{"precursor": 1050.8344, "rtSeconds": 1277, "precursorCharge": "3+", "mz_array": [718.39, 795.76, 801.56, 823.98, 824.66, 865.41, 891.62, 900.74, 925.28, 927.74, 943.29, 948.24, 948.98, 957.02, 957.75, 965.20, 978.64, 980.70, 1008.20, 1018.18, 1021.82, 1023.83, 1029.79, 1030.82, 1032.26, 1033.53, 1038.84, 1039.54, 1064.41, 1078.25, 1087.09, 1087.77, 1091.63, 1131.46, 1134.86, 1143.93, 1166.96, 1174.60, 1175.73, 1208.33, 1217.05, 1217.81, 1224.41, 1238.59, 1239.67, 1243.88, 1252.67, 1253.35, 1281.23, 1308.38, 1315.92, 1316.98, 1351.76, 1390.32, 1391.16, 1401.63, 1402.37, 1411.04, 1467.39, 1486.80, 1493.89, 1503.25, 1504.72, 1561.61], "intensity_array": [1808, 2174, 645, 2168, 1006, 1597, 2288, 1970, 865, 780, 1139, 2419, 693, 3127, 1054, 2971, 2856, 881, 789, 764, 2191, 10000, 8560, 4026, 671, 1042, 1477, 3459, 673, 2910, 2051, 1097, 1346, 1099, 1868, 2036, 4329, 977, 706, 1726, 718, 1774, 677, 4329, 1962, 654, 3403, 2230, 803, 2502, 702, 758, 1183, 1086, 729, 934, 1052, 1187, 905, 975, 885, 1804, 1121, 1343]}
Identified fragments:
y8: 718.39
y9 +M[+15.9949]: 865.41
y11 +II: 1091.63
y12 +F: 1238.59
y13 +I: 1351.76
y15(2+) +TH[+57.0215]: 823.98
y17(2+) +SD: 925.28
y20(2+) +FHQ: 1131.46
y21(2+) +A: 1166.96
y22(2+) +D: 1224.41
y23(2+) +G: 1252.67
y24(2+) +Q: 1316.98
y25(2+) +F: 1390.32
y27(3+) +EL: 1008.20
b10: 1174.60
b13 +QSD: 1504.72
b15(2+) +TH[+57.0215]: 900.74
b16(2+) +I: 957.02
b18(2+) +FI: 1087.09
b19(2+) +I: 1143.93
b20(2+) +M[+15.9949]: 1217.05
b22(2+) +GA: 1281.23
b25(2+) +SGD: 1411.04
b26(2+) +L: 1467.39
b15-18(2+): 891.62
b18-18(2+): 1078.25
b27-18(2+): 1493.89
y10 or b26(3+): 978.64
b10+i: 1175.73
y12+i: 1239.67
Likeliest peptide: EELFQGDAFHQSDTH[+57.0215]IFIIM[+15.9949]GASGDLAK - uncertain, 60%; alternatively EELFQGDAFHQSD[+57.0215]THIFIIM[+15.9949]GASGDLAK - outside chance, 10%; alternatively EELFQGDAFH[+57.0215]QSDTHIFIIM[+15.9949]GASGDLAK - outside chance, 5%
Localization is not certain.

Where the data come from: The sample was obtained from Homo sapiens. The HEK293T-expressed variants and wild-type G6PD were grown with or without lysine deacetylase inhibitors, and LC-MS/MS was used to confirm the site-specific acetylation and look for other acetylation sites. The sample: strain: HEK293T; material: Flag-immunopurified G6PD from cells; genotype: G6PD site-specific acetyl-lysine K408; extract: in-gel trypsin digest of G6PD band. The peptides result from digestion with trypsin. Fragmentation was carried out by CID, with LTQ Orbitrap as the instrument. The fragment scans are low resolution (about ±0.5 m/z).